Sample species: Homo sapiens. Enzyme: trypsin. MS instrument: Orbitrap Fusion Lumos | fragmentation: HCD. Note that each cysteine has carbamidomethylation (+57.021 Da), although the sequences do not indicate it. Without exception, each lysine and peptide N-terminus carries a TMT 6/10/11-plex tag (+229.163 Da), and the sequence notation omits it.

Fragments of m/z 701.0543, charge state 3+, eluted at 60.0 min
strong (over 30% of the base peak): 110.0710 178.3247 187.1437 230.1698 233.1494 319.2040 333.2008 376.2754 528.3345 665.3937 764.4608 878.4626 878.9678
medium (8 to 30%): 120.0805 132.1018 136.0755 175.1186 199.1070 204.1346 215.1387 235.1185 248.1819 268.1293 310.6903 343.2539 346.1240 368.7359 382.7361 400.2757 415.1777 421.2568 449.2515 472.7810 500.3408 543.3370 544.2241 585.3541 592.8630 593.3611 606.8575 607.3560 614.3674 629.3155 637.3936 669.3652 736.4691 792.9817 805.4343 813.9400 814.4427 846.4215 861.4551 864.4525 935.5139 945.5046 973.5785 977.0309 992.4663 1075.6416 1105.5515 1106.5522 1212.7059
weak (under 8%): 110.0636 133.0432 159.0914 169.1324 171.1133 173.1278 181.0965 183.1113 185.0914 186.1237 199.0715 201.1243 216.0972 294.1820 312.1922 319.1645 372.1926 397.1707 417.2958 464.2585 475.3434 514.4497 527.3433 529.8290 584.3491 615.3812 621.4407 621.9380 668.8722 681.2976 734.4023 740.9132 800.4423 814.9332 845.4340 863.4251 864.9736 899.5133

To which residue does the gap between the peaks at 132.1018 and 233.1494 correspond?
Delta = 101.0476; match: threonine (T) (residue mass 101.0477).

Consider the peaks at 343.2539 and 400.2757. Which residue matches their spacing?
The separation is 57.0218, consistent with glycine (G) at residue mass 57.0215.

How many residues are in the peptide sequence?
17 amino acid residues.

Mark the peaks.
528.3345 (b3), 110.0710 (Imm-H), 333.2008 (b4 2+), 230.1698 (intact tag), 665.3937 (b4), 764.4608 (b5), 233.1494 (y2), 878.9678 (b14 2+ M+1), 878.4626 (b14 2+), 1212.7059 (b9), 449.2515 (PTLH internal), 607.3560 (b9 2+ M+1), 736.4691 (a5), 814.4427 (b13 2+ M+1), 382.7361 (b5 2+), 215.1387 (y2-H2O), 637.3936 (a4), 606.8575 (b9 2+), 544.2241 (PTSEE internal), 343.2539 (b1), 1075.6416 (b8), 805.4343 (b13-NH3 2+), 813.9400 (b13 2+), 500.3408 (a3), 132.1018 (y1), 346.1240 (SEE internal), 400.2757 (b2), 472.7810 (b7-H2O 2+), 740.9132 (b12-NH3 2+), 312.1922 (PTL internal), 294.1820 (PTL-H2O internal)

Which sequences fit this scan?
1. LGQHVPTLHPTSEELTI (very high, 99%)

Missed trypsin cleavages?
None.

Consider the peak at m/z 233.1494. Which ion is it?
m/z 233.1494 is due to y2, that is, the last 2 residues (TI), charge 1+.